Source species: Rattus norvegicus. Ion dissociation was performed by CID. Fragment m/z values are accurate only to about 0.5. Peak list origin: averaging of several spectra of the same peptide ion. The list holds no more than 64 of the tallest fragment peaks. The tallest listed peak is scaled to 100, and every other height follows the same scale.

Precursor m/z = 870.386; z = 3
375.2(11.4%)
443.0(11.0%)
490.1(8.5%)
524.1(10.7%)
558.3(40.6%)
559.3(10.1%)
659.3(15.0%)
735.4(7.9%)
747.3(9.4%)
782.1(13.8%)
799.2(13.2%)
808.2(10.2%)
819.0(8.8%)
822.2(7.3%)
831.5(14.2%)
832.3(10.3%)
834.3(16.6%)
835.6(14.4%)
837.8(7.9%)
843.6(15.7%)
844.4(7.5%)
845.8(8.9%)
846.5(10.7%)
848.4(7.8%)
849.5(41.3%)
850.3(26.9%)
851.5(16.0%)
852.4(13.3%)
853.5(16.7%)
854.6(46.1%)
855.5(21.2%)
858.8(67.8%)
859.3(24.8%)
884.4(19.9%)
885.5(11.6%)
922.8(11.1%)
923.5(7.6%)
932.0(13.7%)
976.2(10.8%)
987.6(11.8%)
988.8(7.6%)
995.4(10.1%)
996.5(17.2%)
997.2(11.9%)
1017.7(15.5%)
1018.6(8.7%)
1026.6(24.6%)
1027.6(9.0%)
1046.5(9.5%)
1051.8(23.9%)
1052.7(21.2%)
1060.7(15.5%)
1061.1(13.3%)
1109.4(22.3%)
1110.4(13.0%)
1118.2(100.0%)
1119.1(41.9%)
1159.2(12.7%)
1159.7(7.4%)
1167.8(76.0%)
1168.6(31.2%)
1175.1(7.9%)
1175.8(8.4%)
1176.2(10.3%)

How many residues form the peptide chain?
22 residues.

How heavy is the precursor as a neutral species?
2608.136 Da = 3 × (m/z − 1.00728).

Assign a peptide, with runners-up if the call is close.
M[Oxidation]QVDQEEPHTEEQQPQTPAENK
Certainty: 0.99

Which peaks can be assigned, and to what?
558.3 is y5+, 659.3 is y6+, 884.4 is y8+, 819.0 is y14++, 932.0 is y16++, 996.5 is y17++, 1060.7 is y18++, 1118.2 is y19++, 1167.8 is y20++, 375.2 is b3+, 490.1 is b4+, 747.3 is b6+, 735.4 is b12++, 799.2 is b13++, 976.2 is b16++, 1026.6 is b17++, 1175.1 is b20++, 859.3 is b7-NH3+, 854.6 is b14-H2O++, 848.4 is a7+, 559.3 is y5+ M+1, 885.5 is y8+ M+1

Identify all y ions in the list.
y5, y6, y8, y14, y16, y17, y18, y19 and y20.

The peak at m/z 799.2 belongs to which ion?
The identity of the m/z 799.2 peak is b13++: the first 13 residues (MQVDQEEPHTEEQ), charge 2+.

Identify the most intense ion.
Assignment for m/z 1118.2: y19++, i.e. the last 19 residues (DQEEPHTEEQQPQTPAENK), charge 2+.